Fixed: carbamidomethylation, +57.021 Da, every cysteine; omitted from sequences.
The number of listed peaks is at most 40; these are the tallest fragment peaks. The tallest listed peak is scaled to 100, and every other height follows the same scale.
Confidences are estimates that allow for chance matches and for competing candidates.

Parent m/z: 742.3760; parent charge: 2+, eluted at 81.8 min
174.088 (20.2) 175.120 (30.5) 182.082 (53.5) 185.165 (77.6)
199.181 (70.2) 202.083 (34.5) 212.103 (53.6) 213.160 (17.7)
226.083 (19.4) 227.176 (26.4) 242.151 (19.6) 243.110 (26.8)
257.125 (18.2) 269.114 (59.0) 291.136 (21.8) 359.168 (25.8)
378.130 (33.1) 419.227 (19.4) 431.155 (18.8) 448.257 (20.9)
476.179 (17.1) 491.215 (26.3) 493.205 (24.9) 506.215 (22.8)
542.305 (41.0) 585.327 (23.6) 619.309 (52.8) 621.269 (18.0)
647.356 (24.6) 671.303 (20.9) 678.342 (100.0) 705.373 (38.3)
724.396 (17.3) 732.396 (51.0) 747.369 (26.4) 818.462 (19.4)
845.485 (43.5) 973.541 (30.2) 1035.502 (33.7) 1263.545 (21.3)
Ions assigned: y1 = 182.082, a2 = 199.181, b2 = 227.176, y2 = 269.114, int DDF = 378.130, int DDFL = 491.215, y4-H2O = 493.205, b5 = 585.327, y5-H2O = 621.269, b6 = 732.396, b7 = 845.485, b8 = 973.541
Peptide call: LLKDDFLQQNSY 0.99
Elemental formula: C67H102N16O22 | Share of listed intensity explained: 35% | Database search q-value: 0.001 | Source protein: H(+)-transporting two-sector ATPase (100037424, A1E9B3) | Location: 514-525 | Taxon: Bombyx mori | Measured neutral mass: 1482.737 Da | Stretches of unproven order: K3-D5, Q9-N10

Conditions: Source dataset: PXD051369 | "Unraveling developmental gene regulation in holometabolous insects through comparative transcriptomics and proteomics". The biological material was derived from Bombyx mori. Recorded for this sample: material: whole animal; time: pupa, day 3 post-pupation; stage: pupa. Cleaved with trypsin. The measurements used Orbitrap Exploris 480 as the mass spectrometer and HCD for fragmentation.